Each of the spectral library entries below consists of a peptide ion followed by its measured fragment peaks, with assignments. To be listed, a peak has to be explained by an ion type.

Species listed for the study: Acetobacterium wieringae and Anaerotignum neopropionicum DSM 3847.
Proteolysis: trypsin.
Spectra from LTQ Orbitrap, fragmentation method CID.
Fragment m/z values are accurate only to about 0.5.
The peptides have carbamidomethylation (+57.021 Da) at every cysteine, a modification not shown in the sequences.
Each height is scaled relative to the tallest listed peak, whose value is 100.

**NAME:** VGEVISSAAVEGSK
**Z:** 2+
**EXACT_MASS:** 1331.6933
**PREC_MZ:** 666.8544
mz         int        Ion
286.0      11.07      b3
291.3      6.19       y3
357.3      3.31       a4
385.2      14.27      b4
402.2      3.58       y4-H2O
420.3      16.39      y4
480.3      7.73       b5-H2O
498.3      17.00      b5
519.4      11.04      y5
567.3      6.23       b6-H2O
585.4      6.09       b6
590.3      22.75      y6
617.6      2.07       y13 2+
654.2      2.93       b7-H2O
661.5      5.16       y7
725.3      5.02       b8-H2O
743.4      6.41       b8
748.4      27.17      y8
749.5      1.35       y8 iso1
796.4      2.87       b9-H2O
814.3      8.45       b9
835.3      100.00     y9
836.5      2.13       y9 iso1
913.7      4.11       b10
948.4      55.32      y10
949.4      2.19       y10 iso1
1047.6     12.04      y11
Conf.: 0.99

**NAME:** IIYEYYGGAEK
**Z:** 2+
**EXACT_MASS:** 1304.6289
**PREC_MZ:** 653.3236
mz         int        Ion
199.1      4.37       a2
227.0      8.20       b2
404.3      2.59       y4
461.3      10.39      y5
519.2      4.20       b4
540.3      12.21      y9 2+
624.3      11.11      y6
682.2      5.24       b5
787.3      18.74      y7
845.4      7.84       b6
916.5      19.57      y8
1030.4     1.68       b9
1079.4     100.00     y9
Conf.: 0.99